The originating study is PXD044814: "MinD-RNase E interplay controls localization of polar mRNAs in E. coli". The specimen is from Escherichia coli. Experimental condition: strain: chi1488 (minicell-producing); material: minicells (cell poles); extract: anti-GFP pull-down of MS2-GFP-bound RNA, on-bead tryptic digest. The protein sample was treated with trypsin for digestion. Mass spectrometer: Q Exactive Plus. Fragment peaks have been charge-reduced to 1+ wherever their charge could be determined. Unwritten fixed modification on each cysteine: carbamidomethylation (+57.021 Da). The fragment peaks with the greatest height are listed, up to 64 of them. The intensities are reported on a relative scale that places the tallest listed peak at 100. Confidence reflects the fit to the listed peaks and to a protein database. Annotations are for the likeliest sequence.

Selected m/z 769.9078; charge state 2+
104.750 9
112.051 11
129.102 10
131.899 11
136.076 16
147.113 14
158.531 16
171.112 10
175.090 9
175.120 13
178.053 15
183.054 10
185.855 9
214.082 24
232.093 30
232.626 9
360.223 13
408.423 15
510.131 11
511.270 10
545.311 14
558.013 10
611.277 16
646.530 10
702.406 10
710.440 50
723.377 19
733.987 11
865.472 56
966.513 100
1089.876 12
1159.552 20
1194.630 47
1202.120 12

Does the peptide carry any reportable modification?
The answer is no.

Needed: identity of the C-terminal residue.
It is lysine (K).

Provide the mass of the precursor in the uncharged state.
In daltons, 1537.801, from (m/z − 1.00728) × 2.

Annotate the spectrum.
147.113 y1; 360.223 y3; 702.406 y6; 865.472 y7; 966.513 y8; 1194.630 y10; 232.093 b3; 129.102 y1-H2O; 214.082 b3-H2O; 171.112 internal GL; 136.076 immonium Y

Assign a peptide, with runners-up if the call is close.
SSGLDLTYQTLNVK
Probability: 99%

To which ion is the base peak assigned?
The signal at m/z 966.513 corresponds to y8, namely the last 8 residues (TYQTLNVK), charge 1+.

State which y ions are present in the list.
y1, y3, y6, y7, y8 and y10.

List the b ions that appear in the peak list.
b3.

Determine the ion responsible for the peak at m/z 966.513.
Peak m/z 966.513 -> y8: the last 8 residues (TYQTLNVK), charge 1+.